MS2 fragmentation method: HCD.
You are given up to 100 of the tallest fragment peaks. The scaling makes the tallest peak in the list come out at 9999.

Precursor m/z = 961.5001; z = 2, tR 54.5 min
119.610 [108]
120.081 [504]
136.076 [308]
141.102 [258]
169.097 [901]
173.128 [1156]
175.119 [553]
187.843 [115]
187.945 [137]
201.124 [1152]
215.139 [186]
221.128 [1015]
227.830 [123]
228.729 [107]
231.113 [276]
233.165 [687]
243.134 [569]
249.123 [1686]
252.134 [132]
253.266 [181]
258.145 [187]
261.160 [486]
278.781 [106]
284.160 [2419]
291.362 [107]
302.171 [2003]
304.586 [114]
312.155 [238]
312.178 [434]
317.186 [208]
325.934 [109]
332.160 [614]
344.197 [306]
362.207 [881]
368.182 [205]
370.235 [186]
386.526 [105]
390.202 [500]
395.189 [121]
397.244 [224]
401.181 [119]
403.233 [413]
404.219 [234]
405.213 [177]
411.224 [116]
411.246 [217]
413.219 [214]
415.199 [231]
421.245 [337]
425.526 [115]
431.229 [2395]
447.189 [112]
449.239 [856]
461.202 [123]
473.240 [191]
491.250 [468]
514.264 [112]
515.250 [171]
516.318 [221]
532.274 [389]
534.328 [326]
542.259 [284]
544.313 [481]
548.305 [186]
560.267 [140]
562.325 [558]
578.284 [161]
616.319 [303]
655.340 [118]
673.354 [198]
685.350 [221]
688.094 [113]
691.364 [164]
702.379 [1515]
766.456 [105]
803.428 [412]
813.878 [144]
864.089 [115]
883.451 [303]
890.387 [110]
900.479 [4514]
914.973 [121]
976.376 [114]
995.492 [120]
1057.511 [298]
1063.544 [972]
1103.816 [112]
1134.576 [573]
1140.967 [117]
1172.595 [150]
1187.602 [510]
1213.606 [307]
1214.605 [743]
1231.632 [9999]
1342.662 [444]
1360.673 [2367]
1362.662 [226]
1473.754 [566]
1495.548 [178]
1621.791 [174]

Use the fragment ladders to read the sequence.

Precursor record: m/z 961.5001 | charge 2+ | neutral mass 1920.986 Da.

y ladder, read from the C-terminal end, beginning with water plus a proton (19.018):
y1 175.119: +156.101 = R
y2 312.178: +137.059 = H
y3 411.246: +99.068 = V
y4 548.305: +137.059 = H
y6 702.379: +154.074 = a gap that could be G + P
y7 803.428: +101.049 = T
y8 900.479: +97.051 = P
y9 1063.544: +163.065 = Y
y10 1134.576: +71.032 = A
y11 1231.632: +97.056 = P
y12 1360.673: +129.041 = E
y13 1473.754: +113.081 = L/I
MH+ exceeds the last y ion by 448.24, corresponding to an unresolved gap

b ions: N-terminus first, starting mass one proton (1.007):
b2 201.124: +200.117 = a gap that could be L/I + S, or T + V
b3 302.171: +101.047 = T
b4 449.239: +147.068 = F
b5 562.325: +113.086 = L/I
b6 691.364: +129.039 = E

Combined: <gap 200.117>TFLEPAYPT<gap 154.074>HVHR. These steps give only the mass of each gap. Mass does not tell L from I, so L stands for either.

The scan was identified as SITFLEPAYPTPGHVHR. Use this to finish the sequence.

The gap of 200.117 is SI, calculated 200.116.
The gap of 154.074 is PG, calculated 154.074.
The peptide's calculated mass is 1920.985 Da.

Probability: 99%
Peak identities:
- 1231.632: y11
- 900.479: y8
- 284.160: b3-H2O
- 431.229: b4-H2O
- 1360.673: y12
- 302.171: b3
- 249.123: internal-TF
- 702.379: y6
- 173.128: a2
- 201.124: b2
- 221.128: internal-TF-CO
- 1063.544: y9
- 169.097: internal-PA
- 362.207: internal-ITF
- 449.239: b4
- 1214.605: y11-NH3
- 233.165: internal-FL-CO
- 332.160: internal-PAY
- 1134.576: y10
- 243.134: internal-LE
- 1473.754: y13
- 562.325: b5
- 175.119: y1
- 120.081: imm F
- 390.202: internal-FLE
- 261.160: internal-FL
- 544.313: b5-H2O
- 491.250: internal-TFLE
- 1342.662: y12-H2O
- 312.178: y2
- 803.428: y7
- 532.274: y9 2+
- 421.245: a4
- 534.328: a5
- 136.076: imm Y
- 344.197: internal-ITF-H2O
- 883.451: y8-NH3
- 616.319: y11 2+
- 231.113: internal-TF-H2O
- 141.102: internal-PA-CO
- 685.350: y6-NH3
- 411.246: y3
- 673.354: b6-H2O
- 215.139: internal-IT
- 548.305: y4
- 691.364: b6
- 461.202: internal-EPAY
- 411.224: internal-LEPA